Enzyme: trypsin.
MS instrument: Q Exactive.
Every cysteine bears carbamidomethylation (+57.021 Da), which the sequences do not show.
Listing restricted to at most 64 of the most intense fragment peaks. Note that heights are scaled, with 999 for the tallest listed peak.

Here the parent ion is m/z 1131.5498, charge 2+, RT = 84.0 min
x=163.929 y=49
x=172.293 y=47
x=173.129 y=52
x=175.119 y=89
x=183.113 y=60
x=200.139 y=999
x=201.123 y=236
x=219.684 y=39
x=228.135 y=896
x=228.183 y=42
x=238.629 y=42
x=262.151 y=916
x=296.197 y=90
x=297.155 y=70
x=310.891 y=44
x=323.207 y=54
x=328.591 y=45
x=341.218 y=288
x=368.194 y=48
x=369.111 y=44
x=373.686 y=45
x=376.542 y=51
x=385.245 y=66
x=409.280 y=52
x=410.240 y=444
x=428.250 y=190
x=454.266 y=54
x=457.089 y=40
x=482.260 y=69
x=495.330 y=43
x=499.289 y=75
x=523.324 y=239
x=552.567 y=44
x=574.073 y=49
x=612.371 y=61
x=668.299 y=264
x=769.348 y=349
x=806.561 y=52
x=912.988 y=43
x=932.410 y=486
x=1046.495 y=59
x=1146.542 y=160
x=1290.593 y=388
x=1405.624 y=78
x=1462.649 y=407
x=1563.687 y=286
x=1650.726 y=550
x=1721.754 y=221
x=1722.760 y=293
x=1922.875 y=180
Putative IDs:
  NILSLASTGDGSTLYTGSFDSR 99%
PTMs: none
Theoretical neutral mass: 2261.0812 Da
Mass error: +1.7 ppm
Cleavages seen: 15 of 21
Measured neutral mass: 2261.085 Da
Order not fixed by the main ion series: N1-I2, G11-S12, T13-L14, G17-D20
Assigned peaks: 173.129 int(LS-CO), 175.119 y1+, 183.113 int(LS-H2O), 200.139 a2+, 201.123 int(LS), 228.135 b2+, 262.151 y2+, 323.207 b3-H2O+, 341.218 b3+, 385.245 int(LSLA), 410.240 b4-H2O+, 428.250 b4+, 523.324 b5-H2O+, 612.371 b6+, 668.299 y6+, 769.348 y7+, 932.410 y8+, 1146.542 y10+, 1290.593 y12+, 1405.624 y13+, 1462.649 y14+, 1563.687 y15+, 1650.726 y16+, 1721.754 y17+, 1722.760 y17+ M+1